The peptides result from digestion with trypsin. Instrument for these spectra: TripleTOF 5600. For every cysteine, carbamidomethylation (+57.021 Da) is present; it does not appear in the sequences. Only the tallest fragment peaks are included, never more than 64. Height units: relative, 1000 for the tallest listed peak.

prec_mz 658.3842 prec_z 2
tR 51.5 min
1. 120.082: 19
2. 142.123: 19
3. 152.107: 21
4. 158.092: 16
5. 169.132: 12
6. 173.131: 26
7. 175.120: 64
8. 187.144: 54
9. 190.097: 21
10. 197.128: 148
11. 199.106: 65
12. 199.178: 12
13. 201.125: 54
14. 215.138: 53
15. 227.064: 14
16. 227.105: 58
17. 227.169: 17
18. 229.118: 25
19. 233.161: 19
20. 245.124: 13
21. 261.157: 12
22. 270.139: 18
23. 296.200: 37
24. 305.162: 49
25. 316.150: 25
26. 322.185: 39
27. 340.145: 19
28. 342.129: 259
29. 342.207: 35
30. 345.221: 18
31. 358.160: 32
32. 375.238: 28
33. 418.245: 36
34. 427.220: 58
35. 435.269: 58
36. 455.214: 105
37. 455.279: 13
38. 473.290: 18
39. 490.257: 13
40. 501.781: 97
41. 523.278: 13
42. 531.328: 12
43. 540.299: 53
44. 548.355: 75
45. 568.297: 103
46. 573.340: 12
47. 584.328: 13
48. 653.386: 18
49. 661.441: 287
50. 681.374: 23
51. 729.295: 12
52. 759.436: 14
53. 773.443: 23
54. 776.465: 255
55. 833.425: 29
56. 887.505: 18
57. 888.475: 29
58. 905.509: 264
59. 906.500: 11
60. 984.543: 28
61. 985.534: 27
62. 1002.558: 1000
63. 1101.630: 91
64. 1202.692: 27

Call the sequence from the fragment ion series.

Precursor m/z 658.3842 at 2+ works out to 1314.754 Da neutral mass.

The y ladder begins at 19.018 (water plus a proton) and is read from the C-terminus:
y1 175.120: +156.102 = R
y2 322.185: +147.065 = F
y3 435.269: +113.084 = L/I
y4 548.355: +113.086 = L/I
y5 661.441: +113.086 = L/I
y6 776.465: +115.024 = D
y7 905.509: +129.044 = E
y8 1002.558: +97.049 = P
y9 1101.630: +99.072 = V
y10 1202.692: +101.062 = T
MH+ - last y ion: 113.07 = L/I

b series, read from the N-terminus, starting from a proton (1.007):
b2 215.138: +214.131 = perhaps L/I + T (order unknown)
b? 540.299: +325.161 = an unread stretch

The spectrum matches LTVPEDLLLFR, whose calculated mass is 1314.755 Da. The steps do not tell L from I, so the letters chosen there are not shown by the ladders.

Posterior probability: 99%
Identified fragments: 175.12 y1, 322.19 y2, 435.27 y3, 548.36 y4, 661.44 y5, 776.47 y6, 905.51 y7, 1002.56 y8, 501.78 y8++, 1101.63 y9, 1202.69 y10, 215.14 b2, 540.30 b5, 158.09 y1-NH3, 305.16 y2-NH3, 418.25 y3-NH3, 531.33 y4-NH3, 759.44 y6-NH3, 887.51 y7-H2O, 888.48 y7-NH3, 984.54 y8-H2O, 985.53 y8-NH3, 197.13 b2-H2O, 296.20 b3-H2O, 187.14 a2, 201.13 TV internal, 229.12 DL internal, 261.16 LF internal, 342.13 PED internal, 358.16 EDL internal, 427.22 TVPE internal, 455.21 PEDL internal, 568.30 PEDLL internal, 120.08 Imm-F